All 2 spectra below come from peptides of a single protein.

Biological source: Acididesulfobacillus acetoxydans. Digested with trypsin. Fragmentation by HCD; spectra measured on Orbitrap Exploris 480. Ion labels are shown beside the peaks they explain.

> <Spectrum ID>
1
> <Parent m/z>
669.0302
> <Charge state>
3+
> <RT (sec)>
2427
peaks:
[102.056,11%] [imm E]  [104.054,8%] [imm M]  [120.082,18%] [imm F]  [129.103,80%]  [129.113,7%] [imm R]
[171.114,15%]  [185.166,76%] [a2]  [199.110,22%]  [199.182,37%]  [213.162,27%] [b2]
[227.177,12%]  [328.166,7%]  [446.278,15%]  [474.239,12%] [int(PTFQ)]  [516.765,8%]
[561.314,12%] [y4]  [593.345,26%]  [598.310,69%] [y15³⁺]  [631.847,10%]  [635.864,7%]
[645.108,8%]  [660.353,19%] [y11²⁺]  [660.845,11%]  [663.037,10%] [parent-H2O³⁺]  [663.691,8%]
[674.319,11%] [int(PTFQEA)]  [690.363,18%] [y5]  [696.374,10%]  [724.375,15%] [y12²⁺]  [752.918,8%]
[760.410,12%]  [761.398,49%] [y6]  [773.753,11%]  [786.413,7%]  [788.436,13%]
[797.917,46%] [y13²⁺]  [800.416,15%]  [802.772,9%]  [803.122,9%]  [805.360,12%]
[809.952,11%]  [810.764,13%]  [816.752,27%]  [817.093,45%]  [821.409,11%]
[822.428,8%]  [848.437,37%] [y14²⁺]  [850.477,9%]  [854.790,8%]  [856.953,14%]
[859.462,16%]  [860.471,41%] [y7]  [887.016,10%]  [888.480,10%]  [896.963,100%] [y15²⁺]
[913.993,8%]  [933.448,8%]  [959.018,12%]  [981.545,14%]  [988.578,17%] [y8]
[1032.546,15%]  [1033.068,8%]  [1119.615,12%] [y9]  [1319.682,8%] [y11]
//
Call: IVPTFQEAMKVAEVTWR
Chance of being right: 0.99

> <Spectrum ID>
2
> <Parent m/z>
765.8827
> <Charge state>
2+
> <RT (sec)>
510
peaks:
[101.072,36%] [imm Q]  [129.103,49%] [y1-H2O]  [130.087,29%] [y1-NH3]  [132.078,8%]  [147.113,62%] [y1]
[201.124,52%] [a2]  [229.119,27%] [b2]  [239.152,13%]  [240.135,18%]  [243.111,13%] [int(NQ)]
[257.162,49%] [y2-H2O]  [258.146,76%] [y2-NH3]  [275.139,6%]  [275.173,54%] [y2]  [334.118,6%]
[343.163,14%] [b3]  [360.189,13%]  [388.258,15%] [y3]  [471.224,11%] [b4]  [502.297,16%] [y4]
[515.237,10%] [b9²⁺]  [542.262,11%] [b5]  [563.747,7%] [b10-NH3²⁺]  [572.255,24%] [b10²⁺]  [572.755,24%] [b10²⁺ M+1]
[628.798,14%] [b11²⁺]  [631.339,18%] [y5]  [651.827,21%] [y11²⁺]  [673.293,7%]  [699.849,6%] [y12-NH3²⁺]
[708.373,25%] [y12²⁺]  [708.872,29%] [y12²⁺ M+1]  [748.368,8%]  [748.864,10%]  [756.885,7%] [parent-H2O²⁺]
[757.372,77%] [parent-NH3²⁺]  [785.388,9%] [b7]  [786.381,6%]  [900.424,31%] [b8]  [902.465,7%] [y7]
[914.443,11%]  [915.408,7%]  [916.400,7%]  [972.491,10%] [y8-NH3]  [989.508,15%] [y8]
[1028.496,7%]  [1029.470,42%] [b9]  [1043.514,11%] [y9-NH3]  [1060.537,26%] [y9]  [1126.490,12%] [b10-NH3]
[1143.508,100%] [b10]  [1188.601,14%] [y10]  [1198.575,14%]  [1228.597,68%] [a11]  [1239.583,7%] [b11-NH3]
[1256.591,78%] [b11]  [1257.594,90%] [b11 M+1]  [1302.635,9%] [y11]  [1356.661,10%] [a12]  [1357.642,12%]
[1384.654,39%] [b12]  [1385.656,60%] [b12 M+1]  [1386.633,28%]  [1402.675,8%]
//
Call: DLNQASRDENIQK
Chance of being right: 0.99

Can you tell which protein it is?
Lactate utilization protein B (DEACI_1100, A0A8S0XVQ3).

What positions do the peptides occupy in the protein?
DLNQASRDENIQK (15-27), IVPTFQEAMKVAEVTWR (244-260).

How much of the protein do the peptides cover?
The protein has 424 residues and they cover 30 of them (7%).